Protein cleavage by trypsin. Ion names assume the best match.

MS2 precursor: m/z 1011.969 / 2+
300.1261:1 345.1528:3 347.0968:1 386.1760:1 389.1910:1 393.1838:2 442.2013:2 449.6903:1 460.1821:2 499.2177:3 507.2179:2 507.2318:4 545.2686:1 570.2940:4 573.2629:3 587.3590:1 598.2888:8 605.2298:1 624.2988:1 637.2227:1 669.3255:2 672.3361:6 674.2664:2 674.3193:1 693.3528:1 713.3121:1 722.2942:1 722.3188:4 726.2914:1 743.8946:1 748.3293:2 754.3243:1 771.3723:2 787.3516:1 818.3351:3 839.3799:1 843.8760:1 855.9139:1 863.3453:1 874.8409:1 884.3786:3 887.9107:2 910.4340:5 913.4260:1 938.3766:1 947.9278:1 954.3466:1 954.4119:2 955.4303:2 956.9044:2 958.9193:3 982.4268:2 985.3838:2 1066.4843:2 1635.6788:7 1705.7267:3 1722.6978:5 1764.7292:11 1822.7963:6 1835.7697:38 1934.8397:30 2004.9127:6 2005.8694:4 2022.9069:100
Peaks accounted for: y3 +SMR 393.1838, y4 +N 507.2318, y6 +SQ 722.3188, y13²⁺ 713.3121, y19²⁺ 947.9278, b5 442.2013, b6 +G 499.2177, b7 +V 598.2888, b8 +A 669.3255, b10-H2O 839.3799, b11-H2O 910.4340, a7 570.2940, parent 2022.9069
Putative peptide: (cam)-AANAGGVATSALEMSQNSMR (prob. 40%)